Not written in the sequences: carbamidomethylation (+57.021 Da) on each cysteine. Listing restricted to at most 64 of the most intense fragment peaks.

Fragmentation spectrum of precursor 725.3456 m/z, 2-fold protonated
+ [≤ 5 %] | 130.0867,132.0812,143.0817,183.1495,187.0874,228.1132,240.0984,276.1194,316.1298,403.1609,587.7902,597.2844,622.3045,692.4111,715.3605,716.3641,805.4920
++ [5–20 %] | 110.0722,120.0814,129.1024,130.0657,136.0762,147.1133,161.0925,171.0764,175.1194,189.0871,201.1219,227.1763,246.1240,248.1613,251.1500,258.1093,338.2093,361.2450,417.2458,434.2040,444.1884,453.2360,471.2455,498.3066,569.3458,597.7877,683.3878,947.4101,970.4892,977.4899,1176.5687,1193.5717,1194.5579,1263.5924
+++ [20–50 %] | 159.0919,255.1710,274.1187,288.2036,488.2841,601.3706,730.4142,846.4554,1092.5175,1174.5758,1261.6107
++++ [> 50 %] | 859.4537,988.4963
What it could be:
- TSSWEEELAELR	confident
Modified residues: none
Precursor error: -1.2 ppm
Source protein: FYVE and coiled-coil domain-containing protein 1 (FYCO1, Q9BQS8)
Position in protein: 480-491
Taxon: Homo sapiens
Stretches of unproven order: T1-S2
Fragment ions: y8 = 988.4963, y7 = 859.4537, y6 = 730.4142, y9 = 1174.5758, imm(W) = 159.0919, y4 = 488.2841, y10 = 1261.6107, y5 = 601.3706, y2 = 288.2036, internal SW = 274.1187, y3 = 417.2458, internal SW-CO = 246.1240, y1 = 175.1194, b3-H2O = 258.1093, b2-H2O = 171.0764, y8-H2O = 970.4892, b2 = 189.0871, a2 = 161.0925, b4-H2O = 444.1884, y10-H2O++ = 622.3045, b3 = 276.1194, internal SWE = 403.1609, internal WE = 316.1298, y9++ = 587.7902

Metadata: The sample under study is from Homo sapiens. Fragmentation method: HCD.